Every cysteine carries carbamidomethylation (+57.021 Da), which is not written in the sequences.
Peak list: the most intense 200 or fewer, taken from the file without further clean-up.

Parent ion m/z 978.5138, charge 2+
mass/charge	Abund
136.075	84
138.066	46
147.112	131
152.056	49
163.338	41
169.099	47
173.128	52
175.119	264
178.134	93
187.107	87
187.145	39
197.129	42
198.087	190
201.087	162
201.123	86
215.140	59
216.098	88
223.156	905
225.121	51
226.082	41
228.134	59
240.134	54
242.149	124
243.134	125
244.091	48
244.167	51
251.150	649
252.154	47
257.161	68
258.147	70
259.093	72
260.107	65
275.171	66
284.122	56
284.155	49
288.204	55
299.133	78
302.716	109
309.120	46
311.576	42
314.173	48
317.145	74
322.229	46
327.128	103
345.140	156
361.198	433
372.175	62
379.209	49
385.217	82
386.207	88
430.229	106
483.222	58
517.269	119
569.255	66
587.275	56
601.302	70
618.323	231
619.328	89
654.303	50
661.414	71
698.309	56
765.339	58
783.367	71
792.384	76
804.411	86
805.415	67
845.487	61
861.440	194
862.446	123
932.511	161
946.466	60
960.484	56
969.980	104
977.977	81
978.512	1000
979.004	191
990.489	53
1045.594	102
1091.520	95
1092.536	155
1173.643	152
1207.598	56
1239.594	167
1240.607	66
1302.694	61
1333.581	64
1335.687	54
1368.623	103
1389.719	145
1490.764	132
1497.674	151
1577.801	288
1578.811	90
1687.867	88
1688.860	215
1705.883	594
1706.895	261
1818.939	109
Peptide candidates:
1. HIQSTSEQLSTQLQSLR: 99%
Molecular formula: C81H138N26O30
Monoisotopic mass: 1955.0072 Da
Mass error: +3.0 ppm
Bonds covered: 12 of 16
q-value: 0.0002
From protein: Perilipin-1 homolog (plin-1, A8WHP8)
Residues: 307-323
Taxon: Caenorhabditis elegans
Fragment assignments:
ion	m/z
precursor++	978.512
a2	223.156
b2	251.150
y15	1705.883
b3-H2O	361.198
y14	1577.801
y1	175.119
y15 iso1	1706.895
y15-NH3	1688.860
y8	932.511
y10	1173.643
y12	1389.719
y13	1490.764
int. IQ	242.149
y16	1818.939
int. IQST	430.229
precursor-NH3++	969.980
y9	1045.594
y14 iso1	1578.811
y15-H2O	1687.867
int. LS	201.123
int. QST-H2O	299.133
int. QST	317.145
b7	783.367
y7	845.487
y11	1302.694
b7-H2O	765.339
y2	288.204
int. LS-CO	173.128
b3	379.209
b2 iso1	252.154
Probably co-isolated: GSAELEEFTEGSVTNQQK, charge 2, m/z 977.46; its peaks: y1 147.112, b3 216.098, y2 275.171, b4 345.140, y4 517.269, y7 804.411, y8 861.440, y10 1091.520

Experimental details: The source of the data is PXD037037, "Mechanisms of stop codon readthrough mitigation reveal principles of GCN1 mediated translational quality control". Organisms in this study: Caenorhabditis elegans and Homo sapiens. Protease: trypsin. Recorded with HCD fragmentation (instrument: Q Exactive HF).